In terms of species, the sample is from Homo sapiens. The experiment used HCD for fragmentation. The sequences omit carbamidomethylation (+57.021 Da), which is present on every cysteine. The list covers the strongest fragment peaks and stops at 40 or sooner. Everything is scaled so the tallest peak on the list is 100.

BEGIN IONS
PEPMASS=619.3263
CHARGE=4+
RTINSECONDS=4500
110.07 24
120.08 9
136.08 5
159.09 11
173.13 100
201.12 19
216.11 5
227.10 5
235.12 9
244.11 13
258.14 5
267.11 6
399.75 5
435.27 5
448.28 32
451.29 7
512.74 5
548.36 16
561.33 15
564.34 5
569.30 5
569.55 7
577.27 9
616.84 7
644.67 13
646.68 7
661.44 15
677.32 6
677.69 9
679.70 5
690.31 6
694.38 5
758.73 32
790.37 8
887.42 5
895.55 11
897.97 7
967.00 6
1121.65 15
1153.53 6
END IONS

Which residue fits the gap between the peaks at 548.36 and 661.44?
The separation is 113.08, consistent with leucine or isoleucine (L/I) at residue mass 113.08.

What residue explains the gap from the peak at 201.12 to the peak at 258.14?
The two peaks differ by 57.02; this matches glycine (G), residue mass 57.02.

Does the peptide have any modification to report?
Negative.

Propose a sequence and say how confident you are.
SLGWVHYMIHEPEPHILLFR
How sure: almost certain, 99%
Lower-ranked matches: none

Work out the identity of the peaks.
435.27 is y3+; 548.36 is y4+; 661.44 is y5+; 399.75 is y6++; 895.55 is y7+; 448.28 is y7++; 1121.65 is y9+; 561.33 is y9++; 694.38 is y11++; 897.97 is y14++; 644.67 is y15+++; 677.69 is y16+++; 758.73 is y18+++; 569.30 is y18++++; 201.12 is b2+; 258.14 is b3+; 677.32 is b11++; 790.37 is b13++; 616.84 is y10-H2O++; 173.13 is a2+; 216.11 is int GW-CO; 227.10 is int EP; 235.12 is int PH; 244.11 is int GW; 267.11 is int HE; 110.07 is imm. H; 120.08 is imm. F; 136.08 is imm. Y; 159.09 is imm. W; 569.55 is y18++++ isotope